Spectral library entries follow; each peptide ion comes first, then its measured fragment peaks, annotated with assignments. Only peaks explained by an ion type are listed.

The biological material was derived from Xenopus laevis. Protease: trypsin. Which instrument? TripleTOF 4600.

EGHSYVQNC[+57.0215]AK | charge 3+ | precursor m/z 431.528
306.117   7 = b3-H2O
346.119   5 = int(NC[+57.0215]A)
378.184   21 = y3
393.150   23 = b4-H2O
411.165   5 = b4
492.225   90 = y4
556.218   56 = b5-H2O
574.233   32 = b5
603.259   100 = y5-NH3
620.284   67 = y5
645.305   45 = a6
655.287   27 = b6-H2O
673.297   27 = b6
Confidence: firm, 99%

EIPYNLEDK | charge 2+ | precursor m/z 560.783
215.137   42 = a2
225.125   3 = b2-H2O
243.134   9 = b2
262.135   14 = y2
357.175   2 = int(NLE)
373.174   8 = y3-H2O
375.165   21 = int(PYN)
391.183   11 = y3
431.200   3 = y7-NH3++
488.249   8 = int(IPYN)
504.267   9 = y4
601.274   3 = y5-NH3
617.293   7 = b5
618.308   26 = y5
781.385   26 = y6
878.431   100 = y7
Confidence: firm, 99%

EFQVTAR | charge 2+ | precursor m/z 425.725
229.130   2 = y2-NH3
246.158   14 = y2
249.124   23 = a2
259.108   25 = b2-H2O
276.135   9 = int(FQ)
277.123   6 = b2
347.203   100 = y3
387.167   75 = b3-H2O
405.179   4 = b3
428.266   7 = y4-H2O
429.244   2 = y4-NH3
446.273   97 = y4
486.235   9 = b4-H2O
556.323   19 = y5-H2O
557.303   34 = y5-NH3
574.331   8 = y5
587.283   7 = b5-H2O
721.404   8 = y6
850.442   13 = p
Confidence: firm, 99%